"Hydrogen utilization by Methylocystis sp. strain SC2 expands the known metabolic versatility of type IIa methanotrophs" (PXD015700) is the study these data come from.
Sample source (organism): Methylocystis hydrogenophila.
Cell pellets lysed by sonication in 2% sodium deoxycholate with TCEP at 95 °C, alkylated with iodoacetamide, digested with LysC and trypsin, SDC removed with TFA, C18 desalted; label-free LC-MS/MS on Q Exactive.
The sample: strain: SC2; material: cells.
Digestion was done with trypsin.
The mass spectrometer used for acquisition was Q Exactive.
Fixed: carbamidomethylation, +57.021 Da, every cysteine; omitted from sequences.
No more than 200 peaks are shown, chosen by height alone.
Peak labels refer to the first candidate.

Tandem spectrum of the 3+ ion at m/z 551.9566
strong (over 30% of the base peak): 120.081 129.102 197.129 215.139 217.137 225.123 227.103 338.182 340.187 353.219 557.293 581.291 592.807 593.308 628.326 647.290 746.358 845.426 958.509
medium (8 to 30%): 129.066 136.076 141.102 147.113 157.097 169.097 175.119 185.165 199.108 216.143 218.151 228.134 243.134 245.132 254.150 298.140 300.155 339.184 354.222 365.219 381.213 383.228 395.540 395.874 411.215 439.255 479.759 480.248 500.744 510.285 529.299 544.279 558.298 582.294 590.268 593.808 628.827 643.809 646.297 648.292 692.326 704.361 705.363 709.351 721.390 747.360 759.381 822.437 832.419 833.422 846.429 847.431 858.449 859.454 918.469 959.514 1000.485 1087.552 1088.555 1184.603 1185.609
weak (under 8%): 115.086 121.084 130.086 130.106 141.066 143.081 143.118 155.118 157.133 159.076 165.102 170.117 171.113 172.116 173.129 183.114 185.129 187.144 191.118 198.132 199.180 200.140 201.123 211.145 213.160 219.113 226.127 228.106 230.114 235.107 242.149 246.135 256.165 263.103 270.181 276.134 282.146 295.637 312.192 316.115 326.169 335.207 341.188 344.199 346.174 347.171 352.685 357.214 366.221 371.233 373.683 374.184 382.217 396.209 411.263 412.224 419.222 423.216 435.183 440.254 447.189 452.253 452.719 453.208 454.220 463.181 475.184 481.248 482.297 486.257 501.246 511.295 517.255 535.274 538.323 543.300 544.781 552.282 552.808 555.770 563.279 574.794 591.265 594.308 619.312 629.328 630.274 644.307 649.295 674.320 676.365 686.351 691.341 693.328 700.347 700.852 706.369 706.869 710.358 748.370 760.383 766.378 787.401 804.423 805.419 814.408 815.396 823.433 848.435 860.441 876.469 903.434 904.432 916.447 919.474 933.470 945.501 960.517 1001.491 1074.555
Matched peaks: a(2) 215.139, y(2) 338.182, y(10)++ 592.807, y(6) 746.358, y(5) 647.290, internal GV-CO 129.102, y(7) 845.426, internal PE 227.103, y(10)++ iso1 593.308, internal PEI 340.187, y(11)++ 628.326, b(2)-H2O 225.123, y(8) 958.509, y(6) iso1 747.360, y(7) iso1 846.429, y(11)++ iso1 628.827, internal APE 298.140, b(4)-H2O 381.213, internal PE-CO 199.108, internal PEIV 439.255, y(5) iso1 648.292, internal GV 157.097, y(9) 1087.552, y(7) iso2 847.431, y(10) 1184.603, y(8) iso1 959.514, y(1) 175.119, internal AP 169.097, b(2) 243.134, y(8)++ 479.759, y(10)++ iso2 593.808, y(2) iso1 339.184, y(10) iso1 1185.609, y(4) 590.268, y(9)++ 544.279, internal AP-CO 141.102, y(9) iso1 1088.555, b(3) 300.155, internal GVA 228.134, immonium Y 136.076, a(2) iso1 216.143, internal IV-CO 185.165, y(3) 453.208, y(11)++ iso2 629.328, internal PEIVV 538.323, internal PEI iso1 341.188, y(7) iso3 848.435, internal PEIV iso1 440.254, y(6) iso2 748.370, y(6)++ 373.683, internal PE iso1 228.106, b(3)-H2O 282.146, b(4)-H2O iso1 382.217, internal IV 213.160, y(7)++ 423.216, internal LG-CO 143.118, y(8) iso2 960.517, y(9)-H2O++ 535.274, b(2)-H2O iso1 226.127, internal GV-CO iso1 130.106, y(9)++ iso1 544.781, y(5) iso2 649.295, y(6)++ iso1 374.184, y(4)++ 295.637, internal LG 171.113, b(5)-H2O 452.253, y(10)++ iso3 594.308, internal LGV 270.181
Assignment: ELGVAPEIVVGHDYR, probability 0.99
Elemental formula: C74H116N20O23
Calculated monoisotopic mass: 1652.8522 Da
Mass error: -2.6 ppm
Matched intensity: 55%
Bonds covered: 13 of 14
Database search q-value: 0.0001
Observed mass: 1652.848 Da
Order not fixed by the main ion series: E1-L2
Likely interfering peptide: AALLSAQPHFLESDR (3+), giving b(2) 143.081, b(3) 256.165, y(6) 766.378, y(7) 903.434, y(8) 1000.485